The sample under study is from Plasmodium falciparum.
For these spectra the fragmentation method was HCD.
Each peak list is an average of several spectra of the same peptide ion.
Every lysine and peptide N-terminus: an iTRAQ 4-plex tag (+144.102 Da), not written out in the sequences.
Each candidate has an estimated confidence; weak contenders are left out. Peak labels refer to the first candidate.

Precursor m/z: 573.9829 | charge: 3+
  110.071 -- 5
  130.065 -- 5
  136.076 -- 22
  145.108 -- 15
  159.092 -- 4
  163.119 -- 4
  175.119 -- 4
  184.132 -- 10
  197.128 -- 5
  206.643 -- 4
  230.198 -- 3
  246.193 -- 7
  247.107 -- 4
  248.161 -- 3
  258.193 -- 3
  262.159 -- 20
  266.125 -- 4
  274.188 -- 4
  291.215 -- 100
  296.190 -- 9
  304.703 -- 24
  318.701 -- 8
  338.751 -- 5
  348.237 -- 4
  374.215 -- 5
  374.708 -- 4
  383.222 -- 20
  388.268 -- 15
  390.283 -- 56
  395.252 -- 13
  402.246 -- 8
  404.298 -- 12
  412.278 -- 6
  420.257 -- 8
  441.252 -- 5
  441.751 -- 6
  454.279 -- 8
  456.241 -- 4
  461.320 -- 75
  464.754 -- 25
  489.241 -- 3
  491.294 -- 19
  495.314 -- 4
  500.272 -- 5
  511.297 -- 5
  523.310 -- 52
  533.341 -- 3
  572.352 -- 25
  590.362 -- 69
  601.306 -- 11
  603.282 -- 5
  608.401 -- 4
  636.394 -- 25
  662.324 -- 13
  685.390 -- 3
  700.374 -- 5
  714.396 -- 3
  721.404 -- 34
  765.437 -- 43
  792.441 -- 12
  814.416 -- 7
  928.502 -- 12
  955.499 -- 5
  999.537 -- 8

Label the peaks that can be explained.
- y(1) +K, 291.215
- y(2) +V, 390.283
- y(3) +A, 461.320
- y(4) +E, 590.362
- y(5) +M, 721.404
- y(6) +A, 792.441
- y(7) +Y, 955.499
- b(1) +I, 258.193
- b(2) +H, 395.252
- b(3) +Q, 523.310
- b(3)^2, 262.159
- b(4) +I, 636.394
- b(4)^2, 318.701
- b(5) +E, 765.437
- b(5)^2, 383.222
- b(6) +Y, 928.502
- b(6)^2, 464.754
- b(7) +A, 999.537
- b(7)^2, 500.272
- y(1)-17, 274.188
- y(4)-18, 572.352
- b(5)-18^2, 374.215
- b(5)-17^2, 374.708
- b(6)-17^2, 456.241
- a(1), 230.198
- a(3), 495.314
- a(4), 608.401
- internal-HQ, 266.125
- imm H, 110.071
- imm Y, 136.076
- whole tag, 145.108

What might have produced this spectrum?
IHQIEYAMEAVK
ID confidence: 99%
Next best: none close

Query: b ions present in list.
b1, b2, b3, b4, b5, b6 and b7.

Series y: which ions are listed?
y1, y2, y3, y4, y5, y6 and y7.

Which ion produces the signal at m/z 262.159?
Ion b(3)^2 is the peak at m/z 262.159: the first 3 residues (IHQ), charge 2+.